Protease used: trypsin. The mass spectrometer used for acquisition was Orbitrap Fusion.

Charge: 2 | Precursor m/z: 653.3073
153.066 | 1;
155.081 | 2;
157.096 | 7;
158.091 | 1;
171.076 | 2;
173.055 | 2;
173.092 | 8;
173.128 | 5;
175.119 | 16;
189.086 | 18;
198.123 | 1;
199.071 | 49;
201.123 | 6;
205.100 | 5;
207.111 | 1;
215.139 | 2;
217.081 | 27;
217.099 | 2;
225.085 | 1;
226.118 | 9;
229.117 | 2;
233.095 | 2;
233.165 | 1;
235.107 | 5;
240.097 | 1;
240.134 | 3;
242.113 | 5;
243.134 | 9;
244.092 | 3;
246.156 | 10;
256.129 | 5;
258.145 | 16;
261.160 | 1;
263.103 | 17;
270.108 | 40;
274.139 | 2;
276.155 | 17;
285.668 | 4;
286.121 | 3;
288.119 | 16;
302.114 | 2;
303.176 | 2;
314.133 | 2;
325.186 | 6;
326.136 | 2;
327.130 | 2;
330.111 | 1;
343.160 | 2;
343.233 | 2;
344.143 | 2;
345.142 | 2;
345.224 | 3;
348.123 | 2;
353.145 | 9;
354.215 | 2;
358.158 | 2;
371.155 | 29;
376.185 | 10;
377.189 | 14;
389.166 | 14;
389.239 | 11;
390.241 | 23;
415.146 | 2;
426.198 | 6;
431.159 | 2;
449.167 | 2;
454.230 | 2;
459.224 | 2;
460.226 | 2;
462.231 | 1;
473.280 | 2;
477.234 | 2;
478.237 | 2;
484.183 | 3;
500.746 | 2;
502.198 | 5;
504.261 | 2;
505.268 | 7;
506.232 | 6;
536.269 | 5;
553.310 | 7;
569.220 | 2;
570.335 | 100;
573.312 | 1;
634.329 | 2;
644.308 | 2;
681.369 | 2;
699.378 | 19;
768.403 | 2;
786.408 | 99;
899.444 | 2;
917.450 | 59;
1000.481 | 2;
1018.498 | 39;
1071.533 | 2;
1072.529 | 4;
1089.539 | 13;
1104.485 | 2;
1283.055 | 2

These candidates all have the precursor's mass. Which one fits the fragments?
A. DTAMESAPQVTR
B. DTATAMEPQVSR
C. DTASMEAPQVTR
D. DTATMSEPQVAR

Pick D, DTATMSEPQVAR. Matching b and y ions: 5 for A, 8 for B, 5 for C and 14 for D.

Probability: 99%
Ion assignments: 155.081 [internal TA-H2O], 158.091 [y1-NH3], 173.092 [internal TA], 175.119 [y1], 189.086 [a2], 198.123 [internal PQ-CO], 199.071 [b2-H2O], 205.100 [internal TM-CO], 217.081 [b2], 226.118 [internal PQ], 233.095 [internal TM], 246.156 [y2], 256.129 [internal TAT-H2O], 270.108 [b3-H2O], 274.139 [internal TAT], 288.119 [b3], 314.133 [internal SEP], 325.186 [internal PQV], 330.111 [internal MSE-H2O], 345.224 [y3], 348.123 [internal MSE], 371.155 [b4-H2O], 389.166 [b4], 449.167 [internal TMSE], 454.230 [internal EPQV], 459.224 [y8²⁺], 473.280 [y4], 500.746 [y9-H2O²⁺], 502.198 [b5-H2O], 536.269 [y10-H2O²⁺], 553.310 [y5-NH3], 570.335 [y5], 644.308 [p-H2O²⁺], 681.369 [y6-H2O], 699.378 [y6], 768.403 [y7-H2O], 786.408 [y7], 899.444 [y8-H2O], 917.450 [y8], 1000.481 [y9-H2O], 1018.498 [y9], 1071.533 [y10-H2O], 1089.539 [y10]